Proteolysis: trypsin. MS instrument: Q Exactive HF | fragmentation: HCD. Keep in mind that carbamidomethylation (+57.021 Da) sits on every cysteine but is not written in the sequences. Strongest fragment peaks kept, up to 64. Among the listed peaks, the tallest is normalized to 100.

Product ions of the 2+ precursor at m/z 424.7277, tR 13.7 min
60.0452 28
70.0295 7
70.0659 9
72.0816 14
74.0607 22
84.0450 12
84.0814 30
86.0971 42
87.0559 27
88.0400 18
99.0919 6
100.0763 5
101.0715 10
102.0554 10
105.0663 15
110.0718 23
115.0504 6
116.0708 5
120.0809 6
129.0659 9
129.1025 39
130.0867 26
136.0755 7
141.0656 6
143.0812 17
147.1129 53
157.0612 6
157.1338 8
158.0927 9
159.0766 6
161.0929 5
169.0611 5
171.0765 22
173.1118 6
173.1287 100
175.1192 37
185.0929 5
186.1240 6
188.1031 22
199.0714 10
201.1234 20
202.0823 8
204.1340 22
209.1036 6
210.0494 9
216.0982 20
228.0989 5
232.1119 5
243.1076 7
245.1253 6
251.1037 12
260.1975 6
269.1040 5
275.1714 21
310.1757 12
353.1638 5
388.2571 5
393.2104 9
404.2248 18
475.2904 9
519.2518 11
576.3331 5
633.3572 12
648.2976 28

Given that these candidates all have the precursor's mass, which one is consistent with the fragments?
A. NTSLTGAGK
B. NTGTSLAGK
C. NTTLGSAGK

B: NTGTSLAGK.

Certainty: secure, 99%
Peak identities: S immonium at 60.0452, T immonium at 74.0607, K-NH3 immonium at 84.0814, L/I immonium at 86.0971, a1 at 87.0559, y1-H2O at 129.1025, y1-NH3 at 130.0867, y1 at 147.1129, y2-H2O at 186.1240, a2 at 188.1031, b2-NH3 at 199.0714, y2 at 204.1340, b2 at 216.0982, a3 at 245.1253, y3 at 275.1714, y4 at 388.2571, y5 at 475.2904, y6 at 576.3331, y7 at 633.3572